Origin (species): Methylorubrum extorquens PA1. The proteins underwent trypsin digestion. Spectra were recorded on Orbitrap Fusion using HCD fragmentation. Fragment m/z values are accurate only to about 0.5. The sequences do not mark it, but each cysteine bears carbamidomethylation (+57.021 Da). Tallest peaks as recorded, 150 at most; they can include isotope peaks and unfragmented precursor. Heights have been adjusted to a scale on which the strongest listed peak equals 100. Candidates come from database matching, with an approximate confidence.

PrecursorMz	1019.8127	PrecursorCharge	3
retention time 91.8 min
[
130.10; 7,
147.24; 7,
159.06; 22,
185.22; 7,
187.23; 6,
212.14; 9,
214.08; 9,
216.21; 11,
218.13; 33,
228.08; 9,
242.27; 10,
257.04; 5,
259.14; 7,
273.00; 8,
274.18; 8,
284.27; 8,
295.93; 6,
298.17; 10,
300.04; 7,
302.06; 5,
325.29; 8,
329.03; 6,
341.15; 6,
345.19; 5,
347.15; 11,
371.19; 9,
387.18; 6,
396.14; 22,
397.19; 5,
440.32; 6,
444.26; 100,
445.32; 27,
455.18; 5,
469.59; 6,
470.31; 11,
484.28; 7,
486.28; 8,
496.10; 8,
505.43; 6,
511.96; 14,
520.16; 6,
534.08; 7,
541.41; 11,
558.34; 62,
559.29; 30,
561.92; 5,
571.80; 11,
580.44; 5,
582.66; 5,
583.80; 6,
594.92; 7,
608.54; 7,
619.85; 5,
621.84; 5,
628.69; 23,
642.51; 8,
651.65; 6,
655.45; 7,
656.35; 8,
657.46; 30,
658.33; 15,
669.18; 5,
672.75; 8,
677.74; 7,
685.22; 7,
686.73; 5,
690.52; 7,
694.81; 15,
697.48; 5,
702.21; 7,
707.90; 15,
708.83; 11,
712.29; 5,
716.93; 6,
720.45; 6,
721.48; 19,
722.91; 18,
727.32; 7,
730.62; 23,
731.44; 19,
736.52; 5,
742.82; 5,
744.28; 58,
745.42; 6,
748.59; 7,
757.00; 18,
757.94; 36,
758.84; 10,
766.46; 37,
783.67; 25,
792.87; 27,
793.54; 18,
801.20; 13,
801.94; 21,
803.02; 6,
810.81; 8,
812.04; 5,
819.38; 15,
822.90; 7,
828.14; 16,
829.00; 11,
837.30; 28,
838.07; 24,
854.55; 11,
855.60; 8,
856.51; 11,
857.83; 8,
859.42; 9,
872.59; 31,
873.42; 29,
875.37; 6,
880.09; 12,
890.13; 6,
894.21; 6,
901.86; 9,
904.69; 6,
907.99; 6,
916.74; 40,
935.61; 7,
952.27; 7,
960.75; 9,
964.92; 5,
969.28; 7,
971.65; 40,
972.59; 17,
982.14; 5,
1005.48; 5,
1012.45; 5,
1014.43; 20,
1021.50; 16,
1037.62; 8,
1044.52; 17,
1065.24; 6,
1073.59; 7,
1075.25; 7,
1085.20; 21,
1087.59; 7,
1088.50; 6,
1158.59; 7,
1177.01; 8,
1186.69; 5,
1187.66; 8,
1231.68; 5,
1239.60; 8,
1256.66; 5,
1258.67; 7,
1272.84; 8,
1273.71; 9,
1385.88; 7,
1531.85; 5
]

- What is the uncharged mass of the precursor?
  3056.416 Da, where the mass equals 3 times (m/z − 1.00728).

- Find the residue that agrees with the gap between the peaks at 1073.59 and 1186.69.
  The residue mass of leucine or isoleucine (L/I) is 113.08, which matches the gap of 113.10.

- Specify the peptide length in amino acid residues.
  Its length is 30 residues.

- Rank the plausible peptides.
  SQGAFDHGSGELSDAAAALDWVQSVNPEAK
Assignment confidence: 0.99

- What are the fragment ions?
  - y1, 147.24
- immonium W, 159.06
- b2, 216.21
- y2, 218.13
- y3, 347.15
- y4, 444.26
- y4 M+1, 445.32
- y9++, 486.28
- y5-NH3, 541.41
- y5, 558.34
- y5 M+1, 559.29
- y6, 657.46
- y6 M+1, 658.33
- b14++, 694.81
- b15-H2O++, 721.48
- b15++, 730.62
- y7, 744.28
- y7 M+1, 745.42
- b16-H2O++, 757.00
- b18-H2O++, 828.14
- b18++, 837.30
- y8-H2O, 854.55
- y8-H2O M+1, 855.60
- y25+++, 856.51
- a9, 859.42
- y8, 872.59
- y9, 971.65
- y9 M+1, 972.59
- b11, 1073.59
- b12, 1186.69
- b13, 1273.71
- y12, 1385.88

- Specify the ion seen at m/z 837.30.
  The ion b18++ gives the peak at m/z 837.30; it corresponds to the first 18 residues (SQGAFDHGSGELSDAAAA), charge 2+.

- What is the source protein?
  Alpha/beta hydrolase (BK022_24635, A0A1S1NVF0), residues 71 to 100.

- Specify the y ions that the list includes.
  y1, y2, y3, y4, y5, y6, y7, y8, y9, y12 and y25.